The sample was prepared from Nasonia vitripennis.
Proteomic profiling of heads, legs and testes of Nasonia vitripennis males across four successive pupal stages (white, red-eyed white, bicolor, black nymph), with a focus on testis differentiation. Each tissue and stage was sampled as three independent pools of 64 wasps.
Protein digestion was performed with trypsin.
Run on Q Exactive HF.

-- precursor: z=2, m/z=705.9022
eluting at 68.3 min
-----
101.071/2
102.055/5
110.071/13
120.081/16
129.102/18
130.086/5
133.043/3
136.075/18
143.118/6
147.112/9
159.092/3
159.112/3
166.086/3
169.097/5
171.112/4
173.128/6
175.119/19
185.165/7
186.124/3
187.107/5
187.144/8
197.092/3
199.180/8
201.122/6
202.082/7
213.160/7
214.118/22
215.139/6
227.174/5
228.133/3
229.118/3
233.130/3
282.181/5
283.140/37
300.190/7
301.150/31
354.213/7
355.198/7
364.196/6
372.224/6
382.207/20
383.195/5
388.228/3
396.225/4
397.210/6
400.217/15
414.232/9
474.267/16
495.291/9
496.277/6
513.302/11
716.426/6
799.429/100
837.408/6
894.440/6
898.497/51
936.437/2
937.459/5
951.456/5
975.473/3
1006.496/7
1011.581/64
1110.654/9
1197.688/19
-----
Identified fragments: 102.055 [Imm-E] | 143.118 [int(AV-CO)] | 159.112 [int(SV-CO)] | 169.097 [int(SV-H2O)] | 171.112 [int(AV)] | 175.119 [y1] | 185.165 [int(VI-CO)] | 186.124 [a2] | 187.107 [int(SV)] | 197.092 [b2-NH3] | 201.122 [int(LD-CO)] | 202.082 [int(NS)] | 213.160 [int(VI)] | 214.118 [b2] | 229.118 [int(LD)] | 282.181 [int(SVI-H2O)] | 283.140 [b3-H2O] | 300.190 [int(SVI)] | 301.150 [b3] | 372.224 [a4] | 382.207 [b4-H2O] | 383.195 [b4-NH3] | 397.210 [int(PLDA)] | 400.217 [b4] | 414.232 [int(NSVI)] | 474.267 [y4] | 495.291 [b5-H2O] | 496.277 [b5-NH3] | 513.302 [b5] | 799.429 [y7] | 898.497 [y8] | 1011.581 [y9] | 1110.654 [y10] | 1197.688 [y11]
Suggested sequence: VNSVIVPLDAVER (firm, 99%)
PTMs: none | Molecular formula: C62H107N17O20 | Calculated mass: 1409.7878 Da | Error: +1.4 ppm | Bonds covered: 7 of 12 | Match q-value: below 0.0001